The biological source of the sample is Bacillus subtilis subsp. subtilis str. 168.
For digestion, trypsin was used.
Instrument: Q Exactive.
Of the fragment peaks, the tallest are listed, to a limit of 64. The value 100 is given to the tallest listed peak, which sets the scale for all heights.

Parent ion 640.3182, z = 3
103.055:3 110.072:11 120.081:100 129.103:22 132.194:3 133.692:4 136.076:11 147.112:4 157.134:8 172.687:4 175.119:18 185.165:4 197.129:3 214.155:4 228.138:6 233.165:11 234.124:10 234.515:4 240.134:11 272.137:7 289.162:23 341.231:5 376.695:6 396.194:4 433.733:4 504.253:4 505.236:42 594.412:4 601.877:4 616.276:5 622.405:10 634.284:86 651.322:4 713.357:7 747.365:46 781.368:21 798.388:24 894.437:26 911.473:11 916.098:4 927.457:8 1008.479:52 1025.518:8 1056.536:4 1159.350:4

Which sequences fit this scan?
QITHGNFINFLESENR
Certainty: 0.99
Next best: none in contention

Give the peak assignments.
110.07 is imm H; 120.08 is imm F; 175.12 is y1; 214.16 is a2; 272.14 is y2-NH3; 289.16 is y2; 504.25 is b9-H2O++; 505.24 is y4; 616.28 is y5-H2O; 634.28 is y5; 651.32 is b6; 747.37 is y6; 781.37 is b7-NH3; 798.39 is b7; 894.44 is y7; 911.47 is b8; 1008.48 is y8; 1025.52 is b9

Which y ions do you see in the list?
y1, y2, y4, y5, y6, y7 and y8.

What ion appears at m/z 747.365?
m/z 747.365 corresponds to y6, i.e. the last 6 residues (LESENR), charge 1+.